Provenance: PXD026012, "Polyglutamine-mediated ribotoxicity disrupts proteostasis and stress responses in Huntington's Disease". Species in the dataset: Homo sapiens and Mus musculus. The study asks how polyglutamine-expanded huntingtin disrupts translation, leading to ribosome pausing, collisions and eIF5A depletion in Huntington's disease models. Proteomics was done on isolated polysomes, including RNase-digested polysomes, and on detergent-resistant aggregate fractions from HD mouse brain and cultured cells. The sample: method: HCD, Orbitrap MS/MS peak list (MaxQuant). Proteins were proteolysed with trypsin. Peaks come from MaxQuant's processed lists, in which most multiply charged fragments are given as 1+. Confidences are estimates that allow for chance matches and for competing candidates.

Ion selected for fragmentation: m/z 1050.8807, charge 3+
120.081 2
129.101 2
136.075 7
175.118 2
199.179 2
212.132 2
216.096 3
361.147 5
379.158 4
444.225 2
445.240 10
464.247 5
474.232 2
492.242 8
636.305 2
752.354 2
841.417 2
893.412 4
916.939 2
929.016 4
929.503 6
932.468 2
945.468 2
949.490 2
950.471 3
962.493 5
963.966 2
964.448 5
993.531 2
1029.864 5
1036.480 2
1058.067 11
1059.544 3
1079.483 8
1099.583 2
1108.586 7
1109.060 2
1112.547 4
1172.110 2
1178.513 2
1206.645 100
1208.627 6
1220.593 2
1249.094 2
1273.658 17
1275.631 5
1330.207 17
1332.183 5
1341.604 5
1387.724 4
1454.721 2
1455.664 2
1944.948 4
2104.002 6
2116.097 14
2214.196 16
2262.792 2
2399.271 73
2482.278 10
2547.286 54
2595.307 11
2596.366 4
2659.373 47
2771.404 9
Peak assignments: 175.12 y(1); 1206.65 y(10); 929.02 y(16)++; 993.53 y(17)++; 1058.07 y(18)++; 2214.20 y(19); 2399.27 y(21); 1273.66 y(22)++; 2659.37 y(23); 1330.21 y(23)++; 216.10 b(3); 379.16 b(4); 492.24 b(5); 752.35 b(7); 1944.95 b(18); 361.15 b(4)-H2O; 474.23 b(5)-H2O; 963.97 b(18)-H2O++; 464.25 a(5); 120.08 imm(F); 136.08 imm(Y)
Possible identities: {"GASYLLM[Oxidation]GQVEENRGPILPPESFVVLYR": "strong"}
Mods: oxidation on M7
Calculated mass: 3149.6220 Da
Precursor mass error: -0.5 ppm
Explained intensity: 59%
Backbone bonds with an ion: 11 of 27
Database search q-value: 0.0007
Organism: Mus musculus
Stretches of unproven order: G1-S3, G8-Q9, N13-L18, P19-Y27